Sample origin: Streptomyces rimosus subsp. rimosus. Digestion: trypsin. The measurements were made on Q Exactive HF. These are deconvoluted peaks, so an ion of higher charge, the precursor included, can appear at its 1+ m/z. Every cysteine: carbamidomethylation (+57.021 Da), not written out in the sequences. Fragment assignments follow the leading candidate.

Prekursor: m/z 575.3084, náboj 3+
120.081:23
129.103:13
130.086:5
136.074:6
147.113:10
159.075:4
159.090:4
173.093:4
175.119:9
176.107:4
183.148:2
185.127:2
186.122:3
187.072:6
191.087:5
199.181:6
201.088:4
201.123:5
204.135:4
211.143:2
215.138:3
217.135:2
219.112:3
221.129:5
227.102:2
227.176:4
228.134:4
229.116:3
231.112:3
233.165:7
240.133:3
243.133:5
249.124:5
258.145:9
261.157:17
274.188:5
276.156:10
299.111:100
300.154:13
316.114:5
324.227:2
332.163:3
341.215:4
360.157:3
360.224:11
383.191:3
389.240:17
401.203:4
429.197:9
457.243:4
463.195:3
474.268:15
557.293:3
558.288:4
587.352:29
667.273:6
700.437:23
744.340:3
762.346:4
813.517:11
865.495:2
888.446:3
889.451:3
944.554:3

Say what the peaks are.
147.113: y1, 204.135: y2, 261.157: y3, 360.224: y4, 474.268: y5, 587.352: y6, 700.437: y7, 813.517: y8, 944.554: y9, 249.124: b2, 667.273: b6, 129.103: y1-H2O, 130.086: y1-NH3, 186.122: y2-H2O, 457.243: y5-NH3, 231.112: b2-H2O, 332.163: b3-H2O, 762.346: b7-H2O, 221.129: a2, 360.157: internal MDL, 120.081: imm(F)

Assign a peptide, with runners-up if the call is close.
FTTAMDLMLLLNVGGK
Match confidence: near certain, 99%
Could also be: none close

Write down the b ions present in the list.
b2 and b6.

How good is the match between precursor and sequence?
A theoretical m/z of 575.3089 puts the error at -0.9 ppm.

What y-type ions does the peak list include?
y1, y2, y3, y4, y5, y6, y7, y8 and y9.